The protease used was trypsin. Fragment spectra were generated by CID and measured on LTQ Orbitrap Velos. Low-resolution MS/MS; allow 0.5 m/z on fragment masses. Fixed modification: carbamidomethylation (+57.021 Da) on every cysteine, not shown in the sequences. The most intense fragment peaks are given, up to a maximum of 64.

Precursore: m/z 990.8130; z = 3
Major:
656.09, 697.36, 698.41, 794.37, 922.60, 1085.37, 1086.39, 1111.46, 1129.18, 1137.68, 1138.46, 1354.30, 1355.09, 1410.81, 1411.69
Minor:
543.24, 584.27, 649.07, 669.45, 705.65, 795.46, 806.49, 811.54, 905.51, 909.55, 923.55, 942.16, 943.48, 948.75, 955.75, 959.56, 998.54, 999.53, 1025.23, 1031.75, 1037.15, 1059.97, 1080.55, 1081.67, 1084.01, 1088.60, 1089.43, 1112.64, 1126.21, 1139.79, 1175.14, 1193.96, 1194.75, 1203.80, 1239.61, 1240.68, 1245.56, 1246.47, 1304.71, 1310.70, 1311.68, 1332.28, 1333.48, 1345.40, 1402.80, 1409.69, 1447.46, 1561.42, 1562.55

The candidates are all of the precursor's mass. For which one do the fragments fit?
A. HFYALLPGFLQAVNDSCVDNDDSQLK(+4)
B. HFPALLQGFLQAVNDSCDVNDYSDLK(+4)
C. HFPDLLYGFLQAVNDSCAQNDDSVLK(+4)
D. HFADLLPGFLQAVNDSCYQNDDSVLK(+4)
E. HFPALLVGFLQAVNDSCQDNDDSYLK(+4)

The peptide is HFADLLPGFLQAVNDSCYQNDDSVLK(+4) (D).

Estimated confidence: firm, 99%
Identified fragments: 922.60 [y8], 1085.37 [y9], 543.24 [y9++], 1245.56 [y10], 1447.46 [y12], 1137.68 [y20++], 1193.96 [y21++], 584.27 [b5], 697.36 [b6], 998.54 [b9], 1111.46 [b10], 1239.61 [b11], 1310.70 [b12], 656.09 [b12++], 1409.69 [b13], 705.65 [b13++], 943.48 [b17++], 1025.23 [b18++], 1203.80 [b21++], 1304.71 [b23++], 1354.30 [b24++], 1410.81 [b25++], 794.37 [y7 or b7], 1089.43 [y19++ or b19++], 698.41 [b6 isotope], 923.55 [y8 isotope], 999.53 [b9 isotope], 1086.39 [y9 isotope], 1112.64 [b10 isotope], 1240.68 [b11 isotope], 1246.47 [y10 isotope], 1311.68 [b12 isotope]